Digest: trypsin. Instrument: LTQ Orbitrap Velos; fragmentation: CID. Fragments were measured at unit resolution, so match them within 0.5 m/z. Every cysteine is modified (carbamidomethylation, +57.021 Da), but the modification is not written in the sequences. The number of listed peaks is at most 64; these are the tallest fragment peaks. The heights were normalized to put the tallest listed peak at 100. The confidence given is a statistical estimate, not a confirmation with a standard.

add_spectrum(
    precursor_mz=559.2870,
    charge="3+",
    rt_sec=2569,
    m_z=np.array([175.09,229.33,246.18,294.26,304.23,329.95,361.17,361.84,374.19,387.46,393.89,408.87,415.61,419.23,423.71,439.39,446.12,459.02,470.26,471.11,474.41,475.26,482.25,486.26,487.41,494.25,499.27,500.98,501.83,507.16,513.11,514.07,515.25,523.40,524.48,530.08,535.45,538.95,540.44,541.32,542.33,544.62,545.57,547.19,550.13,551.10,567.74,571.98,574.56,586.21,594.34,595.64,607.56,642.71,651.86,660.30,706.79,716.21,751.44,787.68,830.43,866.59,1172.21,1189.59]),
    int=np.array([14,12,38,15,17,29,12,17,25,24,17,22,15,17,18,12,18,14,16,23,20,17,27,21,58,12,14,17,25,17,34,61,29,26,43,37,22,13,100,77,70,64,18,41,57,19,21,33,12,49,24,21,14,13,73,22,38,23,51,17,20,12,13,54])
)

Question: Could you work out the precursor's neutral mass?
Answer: M = (m/z − 1.00728) × 3 = 1674.839 Da.

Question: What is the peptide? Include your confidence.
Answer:
1. QVFGPEDGPYVLQAR: 99%

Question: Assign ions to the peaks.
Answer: 175.09 y1, 246.18 y2, 374.19 y3, 387.46 b7++, 415.61 b8++, 423.71 y7++, 470.26 y4-NH3, 487.41 y4, 500.98 y9-H2O++, 574.56 y10++, 586.21 y5 or b11-H2O++, 595.64 b11++, 706.79 b13-H2O++, 751.44 b14++, 830.43 b8, 1189.59 b11